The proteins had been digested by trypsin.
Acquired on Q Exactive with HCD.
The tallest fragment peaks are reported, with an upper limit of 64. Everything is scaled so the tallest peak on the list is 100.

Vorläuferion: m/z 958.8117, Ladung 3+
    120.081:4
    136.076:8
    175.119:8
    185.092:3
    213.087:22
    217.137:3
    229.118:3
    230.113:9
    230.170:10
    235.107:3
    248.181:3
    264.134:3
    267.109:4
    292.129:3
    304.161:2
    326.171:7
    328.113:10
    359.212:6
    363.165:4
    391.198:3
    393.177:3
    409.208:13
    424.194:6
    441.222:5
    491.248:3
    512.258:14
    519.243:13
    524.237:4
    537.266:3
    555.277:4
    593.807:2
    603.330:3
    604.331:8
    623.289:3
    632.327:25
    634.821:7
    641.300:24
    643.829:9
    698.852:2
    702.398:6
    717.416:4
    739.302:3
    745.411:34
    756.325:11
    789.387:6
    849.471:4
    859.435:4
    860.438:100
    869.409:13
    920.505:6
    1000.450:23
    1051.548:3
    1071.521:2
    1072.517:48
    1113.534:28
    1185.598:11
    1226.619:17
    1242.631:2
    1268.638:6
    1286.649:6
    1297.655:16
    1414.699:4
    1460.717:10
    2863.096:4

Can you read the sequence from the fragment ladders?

Precursor: m/z 958.8117; charge: 3+; neutral mass: 2873.413 Da.

y series | from C-terminus | start H2O + H+ (19.018):
y1 175.119: +156.101 = R
y2 304.161: +129.042 = E
y3 441.222: +137.061 = H
y4 512.258: +71.036 = A
y5 641.300: +129.042 = E
y6 756.325: +115.025 = D
y7 869.409: +113.084 = L/I
y8 1000.450: +131.041 = M
y9 1113.534: +113.084 = L/I
y10 1226.619: +113.085 = L/I
y11 1297.655: +71.036 = A
y12 1460.717: +163.062 = Y
Difference between MH+ and the last y ion: 1413.70 = a gap (residues unknown)

b series, read from the N-terminus, beginning at a proton (1.007):
b1 359.212: +358.205 = E with the terminal +229.16
b2 519.243: +160.031 = C(+57.02)
b3 632.327: +113.084 = L/I
b4 745.411: +113.084 = L/I
b5 860.438: +115.027 = D
b7 1072.517: +212.079 = a gap that may be D + P (this step gives no order)
b8 1185.598: +113.081 = L/I
b9 1286.649: +101.051 = T
b10 1414.699: +128.050 = Q

Sequence with mass gaps: [+229.1629]-EC[+57.0215]LLD[212.079 Da]LTQYALLMLDEAHER. Any L could be I.

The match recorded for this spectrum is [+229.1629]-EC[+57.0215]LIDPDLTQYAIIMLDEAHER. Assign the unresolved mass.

PD accounts for the 212.079 gap (calc. 212.080).
The whole peptide comes to 2873.414 Da, against 2873.413 measured.

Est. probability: 0.99
Explained peaks: imm(Y) (136.08) | y1 (175.12) | int(DP-CO) (185.09) | int(DP) (213.09) | int(ID) (229.12) | int(TQ) (230.11) | whole tag (230.17) | int(YA) (235.11) | int(QY-CO) (264.13) | int(HE) (267.11) | int(QY) (292.13) | y2 (304.16) | int(IDP) (326.17) | int(DPD) (328.11) | b1 (359.21) | int(QYA) (363.17) | int(TQY) (393.18) | y3-NH3 (424.19) | y3 (441.22) | a2 (491.25) | y4 (512.26) | b2 (519.24) | int(PDLTQ) (555.28) | a3 (604.33) | y5-H2O (623.29) | b3 (632.33) | y5 (641.30) | a4 (717.42) | y6-NH3 (739.30) | b4 (745.41) | y6 (756.33) | b5 (860.44) | y7 (869.41) | y8 (1000.45) | b7 (1072.52) | y9 (1113.53) | b8 (1185.60) | y10 (1226.62) | b9-H2O (1268.64) | b9 (1286.65) | y11 (1297.66) | b10 (1414.70) | y12 (1460.72)